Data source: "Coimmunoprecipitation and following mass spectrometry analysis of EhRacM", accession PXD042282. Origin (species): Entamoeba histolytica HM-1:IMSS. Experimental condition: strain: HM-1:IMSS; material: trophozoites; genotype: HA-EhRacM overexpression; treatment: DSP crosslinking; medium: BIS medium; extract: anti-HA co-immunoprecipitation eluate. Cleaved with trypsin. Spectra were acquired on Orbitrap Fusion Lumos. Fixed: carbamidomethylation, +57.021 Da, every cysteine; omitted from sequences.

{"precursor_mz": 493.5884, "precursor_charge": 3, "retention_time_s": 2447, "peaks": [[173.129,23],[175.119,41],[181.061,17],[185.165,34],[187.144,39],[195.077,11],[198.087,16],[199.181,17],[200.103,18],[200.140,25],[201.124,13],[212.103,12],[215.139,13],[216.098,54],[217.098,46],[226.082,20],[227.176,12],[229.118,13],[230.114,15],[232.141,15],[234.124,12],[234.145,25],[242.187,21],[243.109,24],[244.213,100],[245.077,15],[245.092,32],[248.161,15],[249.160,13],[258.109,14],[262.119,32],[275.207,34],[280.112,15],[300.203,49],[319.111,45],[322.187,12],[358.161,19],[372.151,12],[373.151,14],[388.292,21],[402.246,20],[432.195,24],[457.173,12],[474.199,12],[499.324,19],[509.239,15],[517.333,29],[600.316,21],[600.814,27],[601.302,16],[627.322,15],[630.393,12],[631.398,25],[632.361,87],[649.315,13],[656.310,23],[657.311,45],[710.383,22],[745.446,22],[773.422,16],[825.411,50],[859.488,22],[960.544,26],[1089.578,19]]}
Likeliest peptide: FNQETNIDELKK (99%)
PTMs: none | Molecular formula: C64H103N17O23 | Monoisotopic mass: 1477.7413 Da | Explained intensity: 29% | Bond coverage: 9 of 11 | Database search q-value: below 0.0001 | Observed mass: 1477.743 Da | Order taken from the database: F1-N2
Marked peaks:
y2: 275.207
y3: 388.292
y4: 517.333
y5: 632.361
y6: 745.446
y7: 859.488
y8: 960.544
y9: 1089.578
b2: 262.119
y4-18: 499.324
y10-18^2+: 600.316
y10-17^2+: 600.814
b2-17: 245.092
b3-17: 373.151
a2: 234.124
internal-IDE: 358.161
internal-NQE: 372.151